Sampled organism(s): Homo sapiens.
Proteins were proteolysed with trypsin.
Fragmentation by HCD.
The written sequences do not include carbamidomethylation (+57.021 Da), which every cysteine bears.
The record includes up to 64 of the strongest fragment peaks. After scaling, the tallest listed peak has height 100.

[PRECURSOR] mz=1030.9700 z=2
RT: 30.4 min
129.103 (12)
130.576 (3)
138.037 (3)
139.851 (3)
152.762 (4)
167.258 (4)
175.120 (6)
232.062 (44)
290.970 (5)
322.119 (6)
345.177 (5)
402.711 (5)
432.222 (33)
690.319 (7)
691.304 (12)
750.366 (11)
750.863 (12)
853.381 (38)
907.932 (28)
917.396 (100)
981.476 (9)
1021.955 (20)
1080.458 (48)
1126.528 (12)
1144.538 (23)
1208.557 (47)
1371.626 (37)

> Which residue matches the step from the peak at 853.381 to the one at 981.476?
Here the gap is 128.095, a match for lysine (K) with its residue mass of 128.095.

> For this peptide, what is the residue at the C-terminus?
The residue is arginine (R).

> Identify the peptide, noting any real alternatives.
MDVTDKYKYPEGSDQER
Confidence in the match: 0.99

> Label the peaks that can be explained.
y8 = 917.396; y9 = 1080.458; y10 = 1208.557; b7 = 853.381; y11 = 1371.626; y3 = 432.222; y15^2 = 907.932; b9 = 1144.538; precursor-H2O^2 = 1021.955; b9-H2O = 1126.528; y12^2 isotope = 750.863; y6 = 691.304; y12^2 = 750.366; b8 = 981.476; b6 = 690.319; y1 = 175.120; TDK internal = 345.177

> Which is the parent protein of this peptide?
Protein-glutamine gamma-glutamyltransferase E (TGM3, Q08188), residues 434 to 450.

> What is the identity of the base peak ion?
That peak, m/z 917.396, is y8: the last 8 residues (PEGSDQER), charge 1+.

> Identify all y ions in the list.
y1, y3, y6, y8, y9, y10, y11, y12 and y15.